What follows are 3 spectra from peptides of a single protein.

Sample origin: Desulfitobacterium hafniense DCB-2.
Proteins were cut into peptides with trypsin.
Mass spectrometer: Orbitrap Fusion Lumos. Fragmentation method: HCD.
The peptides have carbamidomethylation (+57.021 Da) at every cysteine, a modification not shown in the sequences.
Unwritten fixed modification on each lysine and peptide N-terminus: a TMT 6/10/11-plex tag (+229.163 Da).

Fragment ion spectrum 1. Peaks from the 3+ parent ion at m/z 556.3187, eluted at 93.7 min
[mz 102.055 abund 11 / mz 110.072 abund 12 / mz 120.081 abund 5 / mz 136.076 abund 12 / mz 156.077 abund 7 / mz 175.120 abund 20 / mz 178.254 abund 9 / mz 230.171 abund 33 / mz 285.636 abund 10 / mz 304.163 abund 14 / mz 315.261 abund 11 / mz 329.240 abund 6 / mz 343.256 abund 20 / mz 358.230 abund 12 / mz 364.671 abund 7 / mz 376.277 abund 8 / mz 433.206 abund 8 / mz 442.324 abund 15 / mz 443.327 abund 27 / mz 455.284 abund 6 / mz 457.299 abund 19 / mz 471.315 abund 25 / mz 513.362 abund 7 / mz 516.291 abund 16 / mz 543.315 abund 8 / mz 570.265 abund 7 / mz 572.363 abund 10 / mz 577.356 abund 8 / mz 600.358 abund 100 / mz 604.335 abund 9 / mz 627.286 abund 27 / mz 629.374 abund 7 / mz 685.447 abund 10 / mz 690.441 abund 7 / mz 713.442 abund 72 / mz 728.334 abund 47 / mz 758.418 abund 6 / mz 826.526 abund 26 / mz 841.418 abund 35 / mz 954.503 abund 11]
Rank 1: AGLELLLTGHEER [0.99]
Fragment ions: 102.055 -> immonium E, 110.072 -> immonium H, 175.120 -> y1, 230.171 -> whole tag, 285.636 -> y4++, 304.163 -> y2, 358.230 -> b2, 364.671 -> y6++, 433.206 -> y3, 471.315 -> b3, 570.265 -> y4, 572.363 -> a4, 600.358 -> b4, 627.286 -> y5, 685.447 -> a5, 713.442 -> b5, 728.334 -> y6, 826.526 -> b6, 841.418 -> y7, 954.503 -> y8

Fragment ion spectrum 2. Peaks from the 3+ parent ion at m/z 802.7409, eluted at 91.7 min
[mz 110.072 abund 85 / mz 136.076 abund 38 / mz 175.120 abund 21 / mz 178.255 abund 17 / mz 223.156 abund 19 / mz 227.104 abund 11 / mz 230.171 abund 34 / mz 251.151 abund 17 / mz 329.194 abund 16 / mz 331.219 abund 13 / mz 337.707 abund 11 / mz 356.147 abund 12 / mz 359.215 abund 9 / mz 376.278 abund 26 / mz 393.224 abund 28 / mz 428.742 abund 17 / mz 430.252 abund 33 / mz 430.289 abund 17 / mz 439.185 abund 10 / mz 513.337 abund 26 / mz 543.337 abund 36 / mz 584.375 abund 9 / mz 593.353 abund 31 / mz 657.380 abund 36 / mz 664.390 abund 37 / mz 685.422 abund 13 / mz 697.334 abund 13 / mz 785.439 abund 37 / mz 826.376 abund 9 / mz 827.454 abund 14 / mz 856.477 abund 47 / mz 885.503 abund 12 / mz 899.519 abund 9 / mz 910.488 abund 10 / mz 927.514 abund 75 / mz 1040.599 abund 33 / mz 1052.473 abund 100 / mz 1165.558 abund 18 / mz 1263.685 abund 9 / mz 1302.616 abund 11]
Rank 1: EALNQAALHLPEEM[+15.9949]FYER [0.99]
Fragment ions: 110.072 -> immonium H, 136.076 -> immonium Y, 175.120 -> y1, 223.156 -> int LH-CO, 227.104 -> int PE, 230.171 -> whole tag, 251.151 -> int LH, 331.219 -> a1, 356.147 -> int PEE, 359.215 -> b1, 393.224 -> int AALH, 430.252 -> b2, 543.337 -> b3, 657.380 -> b4, 697.334 -> y5-CH4SO, 785.439 -> b5, 826.376 -> y6-CH4SO, 856.477 -> b6, 899.519 -> a7, 910.488 -> b7-NH3, 927.514 -> b7, 1040.599 -> b8, 1052.473 -> y8-CH4SO, 1165.558 -> y9-CH4SO, 1302.616 -> y10-CH4SO

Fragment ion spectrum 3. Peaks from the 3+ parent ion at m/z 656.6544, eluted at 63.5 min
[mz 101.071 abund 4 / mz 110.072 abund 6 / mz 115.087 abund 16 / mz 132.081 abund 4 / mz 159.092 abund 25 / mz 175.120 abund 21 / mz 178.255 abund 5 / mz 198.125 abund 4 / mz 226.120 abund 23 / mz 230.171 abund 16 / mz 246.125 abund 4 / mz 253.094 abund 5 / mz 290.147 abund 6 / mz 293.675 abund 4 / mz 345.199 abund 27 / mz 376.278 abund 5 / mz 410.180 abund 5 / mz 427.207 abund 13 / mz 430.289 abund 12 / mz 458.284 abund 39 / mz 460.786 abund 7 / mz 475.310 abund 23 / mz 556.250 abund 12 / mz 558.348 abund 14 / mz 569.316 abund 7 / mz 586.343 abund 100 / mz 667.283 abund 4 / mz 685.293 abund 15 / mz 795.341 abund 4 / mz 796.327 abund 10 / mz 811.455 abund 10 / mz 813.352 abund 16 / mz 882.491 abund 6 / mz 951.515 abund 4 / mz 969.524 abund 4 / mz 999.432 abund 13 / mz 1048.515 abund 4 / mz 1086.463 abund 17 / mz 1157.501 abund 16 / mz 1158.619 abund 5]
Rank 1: DIQPQASWQEEHDR [0.99]
Fragment ions: 101.071 -> immonium Q, 110.072 -> immonium H, 159.092 -> immonium W, 175.120 -> y1, 198.125 -> int QP-CO, 226.120 -> int QP, 230.171 -> whole tag, 253.094 -> int HD, 290.147 -> y2, 345.199 -> b1, 410.180 -> y3-NH3, 427.207 -> y3, 430.289 -> a2, 458.284 -> b2, 556.250 -> y4, 558.348 -> a3, 569.316 -> b3-NH3, 586.343 -> b3, 667.283 -> y5-H2O, 685.293 -> y5, 795.341 -> y6-H2O, 796.327 -> y6-NH3, 811.455 -> b5, 813.352 -> y6, 882.491 -> b6, 951.515 -> b7-H2O, 969.524 -> b7, 999.432 -> y7, 1086.463 -> y8, 1157.501 -> y9

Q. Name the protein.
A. Single-stranded-DNA-specific exonuclease RecJ (Dhaf_3611, B8FQU1).

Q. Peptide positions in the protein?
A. AGLELLLTGHEER (304-316), EALNQAALHLPEEMFYER (439-456), DIQPQASWQEEHDR (564-577).

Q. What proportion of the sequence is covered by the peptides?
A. 6% coverage, from 45 of 801 residues.